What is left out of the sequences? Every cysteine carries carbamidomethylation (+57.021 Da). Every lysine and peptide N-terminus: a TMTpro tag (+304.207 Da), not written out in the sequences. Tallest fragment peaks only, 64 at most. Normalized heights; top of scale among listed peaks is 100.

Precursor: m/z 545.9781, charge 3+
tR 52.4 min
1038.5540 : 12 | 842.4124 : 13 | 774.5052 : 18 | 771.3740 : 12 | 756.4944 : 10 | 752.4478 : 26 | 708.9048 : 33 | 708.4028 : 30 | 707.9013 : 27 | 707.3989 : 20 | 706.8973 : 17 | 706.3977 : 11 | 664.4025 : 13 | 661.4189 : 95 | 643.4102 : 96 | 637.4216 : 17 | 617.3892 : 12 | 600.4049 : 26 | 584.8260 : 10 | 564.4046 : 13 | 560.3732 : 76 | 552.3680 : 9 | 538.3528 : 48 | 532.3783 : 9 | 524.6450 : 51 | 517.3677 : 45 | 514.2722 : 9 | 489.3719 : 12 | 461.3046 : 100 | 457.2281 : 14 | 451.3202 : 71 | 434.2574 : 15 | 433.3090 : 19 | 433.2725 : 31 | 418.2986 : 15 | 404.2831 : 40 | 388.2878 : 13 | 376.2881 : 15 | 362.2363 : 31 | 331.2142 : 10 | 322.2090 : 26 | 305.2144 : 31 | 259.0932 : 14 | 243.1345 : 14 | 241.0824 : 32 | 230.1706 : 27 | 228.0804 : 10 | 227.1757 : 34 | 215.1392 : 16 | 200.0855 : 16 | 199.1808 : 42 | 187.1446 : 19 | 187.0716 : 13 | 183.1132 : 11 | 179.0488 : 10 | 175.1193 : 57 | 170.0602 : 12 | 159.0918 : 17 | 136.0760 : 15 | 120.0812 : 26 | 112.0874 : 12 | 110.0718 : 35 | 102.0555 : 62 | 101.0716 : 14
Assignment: VIM[+15.9949]LAQEEARR (prob. 0.90)
Modified residues: oxidation on M3
Molecular formula: C63[13C]7H123N19[15N]2O21S
Explained intensity: 24%
Source protein: Chaperone protein ClpC1, chloroplastic (CLPC1, Q9FI56)
Location: 105-115
Observed mass: 1634.912 Da
Residues whose order the peaks leave open: L4-R10
Peak assignments:
102.0555	immonium E
175.1193	y1
524.6450	precursor-CH4SO+++
517.3677	b2
404.2831	b1
305.2144	intact tag
600.4049	b3-CH4SO
376.2881	a1
101.0716	immonium Q
664.4025	b3
842.4124	y7-NH3
112.0874	immonium R-NH3
771.3740	y6-NH3
489.3719	a2
514.2722	y4-NH3

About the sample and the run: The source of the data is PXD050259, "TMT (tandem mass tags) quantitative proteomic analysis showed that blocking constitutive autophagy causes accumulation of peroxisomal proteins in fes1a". In terms of species, the sample is from Arabidopsis thaliana. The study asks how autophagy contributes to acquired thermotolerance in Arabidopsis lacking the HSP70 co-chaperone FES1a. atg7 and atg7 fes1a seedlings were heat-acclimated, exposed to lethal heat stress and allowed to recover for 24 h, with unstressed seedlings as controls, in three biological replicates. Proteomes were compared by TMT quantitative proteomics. Experimental condition: material: seedlings; medium: MS solid medium. The proteins were cleaved with trypsin. The spectra come from Q Exactive HF, and fragmentation was by HCD.